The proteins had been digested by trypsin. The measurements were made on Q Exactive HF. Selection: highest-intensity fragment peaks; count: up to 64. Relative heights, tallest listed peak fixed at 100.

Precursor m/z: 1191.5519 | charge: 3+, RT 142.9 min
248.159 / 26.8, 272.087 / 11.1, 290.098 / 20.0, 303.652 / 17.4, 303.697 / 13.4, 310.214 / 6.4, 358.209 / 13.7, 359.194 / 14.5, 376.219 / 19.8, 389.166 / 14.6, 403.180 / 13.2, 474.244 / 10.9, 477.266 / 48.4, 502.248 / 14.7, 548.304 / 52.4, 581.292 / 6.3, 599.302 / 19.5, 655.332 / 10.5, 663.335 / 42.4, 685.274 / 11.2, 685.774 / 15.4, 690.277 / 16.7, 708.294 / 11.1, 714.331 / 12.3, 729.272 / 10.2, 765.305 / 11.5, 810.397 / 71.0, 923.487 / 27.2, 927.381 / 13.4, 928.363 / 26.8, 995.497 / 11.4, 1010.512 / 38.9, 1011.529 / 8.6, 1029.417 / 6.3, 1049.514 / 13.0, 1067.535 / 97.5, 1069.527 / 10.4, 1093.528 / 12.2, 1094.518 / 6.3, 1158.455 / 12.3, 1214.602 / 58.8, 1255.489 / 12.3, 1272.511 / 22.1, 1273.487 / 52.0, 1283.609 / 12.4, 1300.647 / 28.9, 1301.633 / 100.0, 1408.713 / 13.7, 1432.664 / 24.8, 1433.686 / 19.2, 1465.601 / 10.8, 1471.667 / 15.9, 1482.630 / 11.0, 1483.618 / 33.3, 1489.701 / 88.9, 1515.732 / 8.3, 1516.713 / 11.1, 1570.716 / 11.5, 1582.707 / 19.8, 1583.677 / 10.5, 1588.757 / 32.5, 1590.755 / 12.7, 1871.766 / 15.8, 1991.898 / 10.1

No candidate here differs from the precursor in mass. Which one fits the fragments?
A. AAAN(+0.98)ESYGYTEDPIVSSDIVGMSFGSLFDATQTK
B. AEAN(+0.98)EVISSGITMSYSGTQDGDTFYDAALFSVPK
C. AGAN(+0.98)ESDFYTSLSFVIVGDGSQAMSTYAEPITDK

Best fit: A

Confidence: high
Peak identities: 248.16 = y2, 272.09 = SSD-18 internal, 290.10 = SSD internal, 310.21 = PIV internal, 358.21 = y3-18, 359.19 = y3-17, 376.22 = y3, 389.17 = VSSD internal, 403.18 = SSDI internal, 477.27 = y4, 548.30 = y5, 599.30 = y11-17^2+, 663.34 = y6, 690.28 = b7-18, 708.29 = b7, 765.31 = b8, 810.40 = y7, 923.49 = y8, 928.36 = b9, 1010.51 = y9, 1029.42 = b10, 1049.51 = y10-18, 1067.54 = y10, 1093.53 = y21-17^2+, 1158.46 = b11, 1214.60 = y11, 1255.49 = b12-18, 1273.49 = b12, 1283.61 = y12-18, 1301.63 = y12, 1432.66 = y13, 1465.60 = b14-18, 1471.67 = y14-18, 1483.62 = b14, 1489.70 = y14, 1582.71 = b15, 1588.76 = y15, 1871.77 = b18